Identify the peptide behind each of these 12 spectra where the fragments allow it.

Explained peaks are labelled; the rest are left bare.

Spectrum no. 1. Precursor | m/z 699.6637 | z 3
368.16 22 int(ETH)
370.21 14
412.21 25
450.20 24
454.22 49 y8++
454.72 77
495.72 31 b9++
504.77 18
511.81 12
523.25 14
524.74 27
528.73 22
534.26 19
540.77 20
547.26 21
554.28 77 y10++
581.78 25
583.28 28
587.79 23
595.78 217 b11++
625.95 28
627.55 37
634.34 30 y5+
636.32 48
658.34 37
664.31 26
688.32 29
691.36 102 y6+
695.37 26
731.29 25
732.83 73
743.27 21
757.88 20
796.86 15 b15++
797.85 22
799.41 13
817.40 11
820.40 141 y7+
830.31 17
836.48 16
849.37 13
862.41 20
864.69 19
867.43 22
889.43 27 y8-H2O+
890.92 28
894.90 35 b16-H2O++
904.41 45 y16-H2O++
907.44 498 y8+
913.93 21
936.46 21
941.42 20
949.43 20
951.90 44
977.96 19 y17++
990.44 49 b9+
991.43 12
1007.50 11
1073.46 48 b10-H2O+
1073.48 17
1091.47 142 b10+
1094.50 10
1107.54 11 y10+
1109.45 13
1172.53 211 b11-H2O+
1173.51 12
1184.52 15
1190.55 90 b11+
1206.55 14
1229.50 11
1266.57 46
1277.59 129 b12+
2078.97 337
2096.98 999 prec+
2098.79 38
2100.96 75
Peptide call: AAETHFGFETVSEGEK[hydroxyisobutyryl]GSK
Certainty: outside chance

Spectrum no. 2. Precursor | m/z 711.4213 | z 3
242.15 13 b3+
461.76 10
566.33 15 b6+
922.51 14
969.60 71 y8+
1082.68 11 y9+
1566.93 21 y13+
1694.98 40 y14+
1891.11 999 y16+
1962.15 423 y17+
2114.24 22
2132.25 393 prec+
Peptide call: GLAPVQAYLHIPDIIK[hydroxyisobutyryl]VAK
Certainty: outside chance

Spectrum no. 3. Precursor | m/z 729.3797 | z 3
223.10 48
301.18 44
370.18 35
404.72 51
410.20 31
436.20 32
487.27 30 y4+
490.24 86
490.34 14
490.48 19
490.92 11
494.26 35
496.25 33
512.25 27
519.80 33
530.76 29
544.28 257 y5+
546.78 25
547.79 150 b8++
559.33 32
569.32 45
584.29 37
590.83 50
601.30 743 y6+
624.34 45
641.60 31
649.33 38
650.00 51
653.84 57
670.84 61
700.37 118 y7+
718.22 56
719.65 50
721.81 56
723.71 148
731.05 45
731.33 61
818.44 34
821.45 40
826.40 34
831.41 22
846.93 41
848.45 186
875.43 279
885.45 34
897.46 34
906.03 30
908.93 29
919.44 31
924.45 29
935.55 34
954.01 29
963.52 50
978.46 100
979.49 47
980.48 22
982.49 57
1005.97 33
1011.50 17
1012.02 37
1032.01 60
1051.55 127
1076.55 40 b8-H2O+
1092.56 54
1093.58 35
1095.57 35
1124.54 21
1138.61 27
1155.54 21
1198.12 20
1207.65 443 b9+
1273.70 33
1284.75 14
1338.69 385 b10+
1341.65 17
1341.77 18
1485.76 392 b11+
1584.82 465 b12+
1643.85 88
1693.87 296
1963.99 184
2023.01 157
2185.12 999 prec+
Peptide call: LMHQEQLK[hydroxyisobutyryl]IMFVGGPNTR at M+1
Certainty: uncertain

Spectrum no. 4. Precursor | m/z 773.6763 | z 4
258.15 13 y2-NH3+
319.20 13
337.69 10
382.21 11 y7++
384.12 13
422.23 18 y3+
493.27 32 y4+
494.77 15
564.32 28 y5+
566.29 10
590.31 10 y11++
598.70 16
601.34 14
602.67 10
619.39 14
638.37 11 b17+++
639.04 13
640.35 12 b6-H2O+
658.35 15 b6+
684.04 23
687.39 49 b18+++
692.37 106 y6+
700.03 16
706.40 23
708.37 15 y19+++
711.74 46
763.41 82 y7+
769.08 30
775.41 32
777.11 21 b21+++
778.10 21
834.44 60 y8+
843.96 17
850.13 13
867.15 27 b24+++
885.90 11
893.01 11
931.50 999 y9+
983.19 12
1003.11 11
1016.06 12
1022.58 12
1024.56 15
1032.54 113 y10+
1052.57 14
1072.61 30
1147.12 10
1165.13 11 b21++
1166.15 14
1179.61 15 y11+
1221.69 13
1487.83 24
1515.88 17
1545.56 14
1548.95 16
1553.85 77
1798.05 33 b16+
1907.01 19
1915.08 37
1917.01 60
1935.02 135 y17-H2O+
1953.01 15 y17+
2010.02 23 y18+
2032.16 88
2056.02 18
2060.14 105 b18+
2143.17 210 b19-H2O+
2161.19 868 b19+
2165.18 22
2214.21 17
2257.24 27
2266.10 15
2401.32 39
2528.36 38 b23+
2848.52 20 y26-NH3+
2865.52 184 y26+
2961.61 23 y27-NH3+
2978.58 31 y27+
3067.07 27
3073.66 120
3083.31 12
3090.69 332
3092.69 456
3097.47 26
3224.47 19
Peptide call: LLGNM[Oxidation]IVIVLGHHLGK[hydroxyisobutyryl]DFTPAAQAAFQK
Certainty: probable
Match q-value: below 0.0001

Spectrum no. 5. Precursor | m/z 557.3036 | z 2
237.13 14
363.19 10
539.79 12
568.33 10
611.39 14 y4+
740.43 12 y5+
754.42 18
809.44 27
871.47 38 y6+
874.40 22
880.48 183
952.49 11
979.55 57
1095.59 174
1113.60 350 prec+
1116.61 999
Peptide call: EIMEHIK[hydroxyisobutyryl]K
Certainty: outside chance

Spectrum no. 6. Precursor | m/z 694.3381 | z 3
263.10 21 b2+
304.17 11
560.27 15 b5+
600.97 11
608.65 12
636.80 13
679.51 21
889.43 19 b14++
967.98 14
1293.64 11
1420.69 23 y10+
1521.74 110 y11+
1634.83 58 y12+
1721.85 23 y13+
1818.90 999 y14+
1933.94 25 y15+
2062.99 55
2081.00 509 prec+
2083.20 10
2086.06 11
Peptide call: FDPSLTQK[hydroxyisobutyryl]DFFHLDER
Certainty: outside chance

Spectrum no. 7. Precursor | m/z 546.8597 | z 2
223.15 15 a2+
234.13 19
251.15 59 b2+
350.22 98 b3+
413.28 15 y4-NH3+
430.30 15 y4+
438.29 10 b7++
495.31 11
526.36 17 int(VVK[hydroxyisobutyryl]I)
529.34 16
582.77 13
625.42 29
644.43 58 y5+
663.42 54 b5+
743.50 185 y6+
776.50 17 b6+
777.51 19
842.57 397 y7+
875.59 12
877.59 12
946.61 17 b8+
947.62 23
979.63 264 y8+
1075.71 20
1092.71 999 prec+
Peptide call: LHVVK[hydroxyisobutyryl]IVAK
Certainty: probable
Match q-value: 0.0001 | Protein match: Chloride intracellular channel protein 5 (Clic5, Q8BXK9)

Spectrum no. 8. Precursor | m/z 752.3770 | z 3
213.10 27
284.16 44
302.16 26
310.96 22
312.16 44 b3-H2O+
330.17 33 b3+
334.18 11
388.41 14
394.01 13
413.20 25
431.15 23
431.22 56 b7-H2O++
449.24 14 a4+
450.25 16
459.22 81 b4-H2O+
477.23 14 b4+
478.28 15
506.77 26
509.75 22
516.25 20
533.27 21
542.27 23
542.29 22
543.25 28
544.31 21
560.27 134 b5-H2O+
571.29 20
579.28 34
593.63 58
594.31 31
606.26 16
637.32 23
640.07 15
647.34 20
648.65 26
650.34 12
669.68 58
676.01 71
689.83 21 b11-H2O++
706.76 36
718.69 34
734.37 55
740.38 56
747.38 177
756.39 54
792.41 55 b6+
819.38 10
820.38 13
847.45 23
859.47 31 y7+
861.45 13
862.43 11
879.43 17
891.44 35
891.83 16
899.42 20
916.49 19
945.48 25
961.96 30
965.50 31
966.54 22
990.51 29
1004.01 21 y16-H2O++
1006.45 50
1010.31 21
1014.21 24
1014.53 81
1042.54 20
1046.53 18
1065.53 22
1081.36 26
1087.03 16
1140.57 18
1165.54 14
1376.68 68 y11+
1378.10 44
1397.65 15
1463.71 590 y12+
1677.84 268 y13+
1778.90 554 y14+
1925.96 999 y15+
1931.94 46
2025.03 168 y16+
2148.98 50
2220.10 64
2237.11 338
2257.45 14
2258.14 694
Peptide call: ETVFTK[hydroxyisobutyryl]SPYQEFTDHLVK
Certainty: uncertain

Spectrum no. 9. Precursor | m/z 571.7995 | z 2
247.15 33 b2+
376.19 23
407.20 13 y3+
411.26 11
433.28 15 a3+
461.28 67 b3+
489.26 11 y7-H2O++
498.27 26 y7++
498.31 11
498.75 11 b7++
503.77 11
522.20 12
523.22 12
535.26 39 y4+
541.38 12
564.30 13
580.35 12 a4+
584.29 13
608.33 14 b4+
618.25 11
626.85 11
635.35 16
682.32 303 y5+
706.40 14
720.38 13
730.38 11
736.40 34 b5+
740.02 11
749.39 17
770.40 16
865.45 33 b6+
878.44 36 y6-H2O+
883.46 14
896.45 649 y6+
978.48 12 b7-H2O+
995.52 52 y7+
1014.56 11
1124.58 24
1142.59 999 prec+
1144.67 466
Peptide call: FVK[hydroxyisobutyryl]FQEMK
Certainty: probable
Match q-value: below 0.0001 | Protein match: DNA replication licensing factor MCM7 (Mcm7, Q61881)

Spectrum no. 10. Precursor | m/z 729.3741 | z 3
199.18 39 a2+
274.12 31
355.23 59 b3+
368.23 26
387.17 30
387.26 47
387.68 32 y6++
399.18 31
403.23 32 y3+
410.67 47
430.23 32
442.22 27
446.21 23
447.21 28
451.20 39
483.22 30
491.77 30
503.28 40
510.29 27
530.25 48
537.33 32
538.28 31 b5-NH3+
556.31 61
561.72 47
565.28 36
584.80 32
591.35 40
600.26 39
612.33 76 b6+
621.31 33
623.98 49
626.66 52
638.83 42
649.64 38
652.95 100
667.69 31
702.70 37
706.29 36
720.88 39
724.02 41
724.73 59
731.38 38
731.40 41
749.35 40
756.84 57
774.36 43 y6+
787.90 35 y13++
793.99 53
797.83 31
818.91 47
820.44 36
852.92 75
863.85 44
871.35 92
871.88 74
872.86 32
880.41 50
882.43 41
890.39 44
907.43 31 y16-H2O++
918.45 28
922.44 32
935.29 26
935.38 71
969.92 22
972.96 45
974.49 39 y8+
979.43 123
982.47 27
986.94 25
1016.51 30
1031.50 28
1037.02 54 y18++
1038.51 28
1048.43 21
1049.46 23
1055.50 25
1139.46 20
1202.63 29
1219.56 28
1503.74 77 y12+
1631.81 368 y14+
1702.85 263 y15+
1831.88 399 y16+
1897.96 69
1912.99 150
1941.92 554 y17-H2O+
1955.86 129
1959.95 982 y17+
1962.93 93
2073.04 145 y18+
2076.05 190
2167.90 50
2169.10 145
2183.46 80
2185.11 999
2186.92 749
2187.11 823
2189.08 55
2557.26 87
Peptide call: ILQEAGADISK[hydroxyisobutyryl]TVM[Oxidation]SHLDR
Certainty: probable
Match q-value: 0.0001 | Protein match: N-acetyltaurine hydrolase (Pter, Q60866)

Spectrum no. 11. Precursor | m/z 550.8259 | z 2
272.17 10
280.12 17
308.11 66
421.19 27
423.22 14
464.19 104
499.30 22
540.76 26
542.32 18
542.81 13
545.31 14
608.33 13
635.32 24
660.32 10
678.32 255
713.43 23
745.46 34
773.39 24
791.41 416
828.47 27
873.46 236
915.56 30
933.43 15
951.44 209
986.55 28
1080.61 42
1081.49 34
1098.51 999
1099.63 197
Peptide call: unidentified

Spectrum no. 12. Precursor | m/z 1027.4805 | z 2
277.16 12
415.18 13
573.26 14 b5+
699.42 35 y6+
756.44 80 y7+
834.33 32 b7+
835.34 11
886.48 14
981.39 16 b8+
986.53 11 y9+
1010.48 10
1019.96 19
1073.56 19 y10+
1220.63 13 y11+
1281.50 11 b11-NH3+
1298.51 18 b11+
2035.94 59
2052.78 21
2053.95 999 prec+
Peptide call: AADK[Lactyl]DTC[Carbamidomethyl]FSTEGPNLVTR
Certainty: outside chance

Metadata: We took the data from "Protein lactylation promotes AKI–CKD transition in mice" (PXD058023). Source organism: Mus musculus. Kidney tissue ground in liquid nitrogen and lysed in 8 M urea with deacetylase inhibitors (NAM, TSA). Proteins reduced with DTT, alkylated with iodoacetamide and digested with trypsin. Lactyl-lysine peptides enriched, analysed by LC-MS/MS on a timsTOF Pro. The enzyme used for digestion was trypsin. Which instrument? timsTOF Pro. Fragments with a clear isotope pattern were recalculated as singly charged ions.